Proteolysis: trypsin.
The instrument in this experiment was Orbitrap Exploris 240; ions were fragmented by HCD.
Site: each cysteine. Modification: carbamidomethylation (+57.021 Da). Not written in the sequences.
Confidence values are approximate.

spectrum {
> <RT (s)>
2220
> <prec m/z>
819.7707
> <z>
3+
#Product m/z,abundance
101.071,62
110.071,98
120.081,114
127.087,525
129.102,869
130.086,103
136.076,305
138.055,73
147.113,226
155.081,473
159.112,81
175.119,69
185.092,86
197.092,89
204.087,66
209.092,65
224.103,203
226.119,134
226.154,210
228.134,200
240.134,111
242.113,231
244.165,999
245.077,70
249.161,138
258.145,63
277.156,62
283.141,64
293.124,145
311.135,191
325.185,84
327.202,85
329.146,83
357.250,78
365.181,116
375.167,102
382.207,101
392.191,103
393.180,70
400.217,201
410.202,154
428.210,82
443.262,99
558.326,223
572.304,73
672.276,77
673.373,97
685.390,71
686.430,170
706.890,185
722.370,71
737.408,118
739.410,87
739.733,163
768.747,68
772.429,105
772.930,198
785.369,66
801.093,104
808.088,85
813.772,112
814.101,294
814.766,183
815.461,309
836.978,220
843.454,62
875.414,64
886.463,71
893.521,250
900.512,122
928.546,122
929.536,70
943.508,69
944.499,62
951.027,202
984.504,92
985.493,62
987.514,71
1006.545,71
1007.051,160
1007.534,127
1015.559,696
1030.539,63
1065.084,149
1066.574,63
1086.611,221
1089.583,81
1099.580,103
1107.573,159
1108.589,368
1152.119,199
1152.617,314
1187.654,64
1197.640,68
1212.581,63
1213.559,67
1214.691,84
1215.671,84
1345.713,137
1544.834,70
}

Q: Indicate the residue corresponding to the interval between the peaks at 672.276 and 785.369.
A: Here the gap is 113.093, a match for leucine or isoleucine (L/I) with its residue mass of 113.084.

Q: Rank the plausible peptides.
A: GPSSVEDIKAKMQASIEKGGSLPK
Probability correct: 99%

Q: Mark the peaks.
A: 101.071 is Imm-Q; 127.087 is a2; 129.102 is y1-18; 130.086 is y1-17; 147.113 is y1; 155.081 is b2; 185.092 is internal-PS; 224.103 is b3-18; 226.154 is y2-18; 240.134 is internal-EK-18; 242.113 is b3; 244.165 is y2; 245.077 is internal-ED; 258.145 is internal-EK; 311.135 is b4-18; 329.146 is b4; 357.250 is y3; 400.217 is a5; 410.202 is b5-18; 428.210 is b5; 558.326 is y6; 672.276 is b7; 673.373 is y13^2; 686.430 is y7; 737.408 is y14^2; 772.930 is y15^2; 785.369 is b8; 813.772 is parent-18^3; 814.101 is parent-17^3; 815.461 is y8; 836.978 is y16^2; 886.463 is b17^2; 893.521 is y17^2; 928.546 is y9; 951.027 is y18^2; 984.504 is b10; 1006.545 is y19-18^2; 1007.051 is y19-17^2; 1007.534 is b20^2; 1015.559 is y10; 1065.084 is y20^2; 1086.611 is y11; 1099.580 is y21-18^2; 1107.573 is b22^2; 1108.589 is y21^2; 1152.119 is y22^2; 1152.617 is y22^2 isotope; 1197.640 is y12-17; 1214.691 is y12; 1345.713 is y13; 1544.834 is y15

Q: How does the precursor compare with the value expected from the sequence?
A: The calculated m/z equals 819.7721; accordingly, the error equals -1.7 ppm.

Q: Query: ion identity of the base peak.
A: The ion observed at m/z 244.165 is y2. It represents the last 2 residues (PK), charge 1+.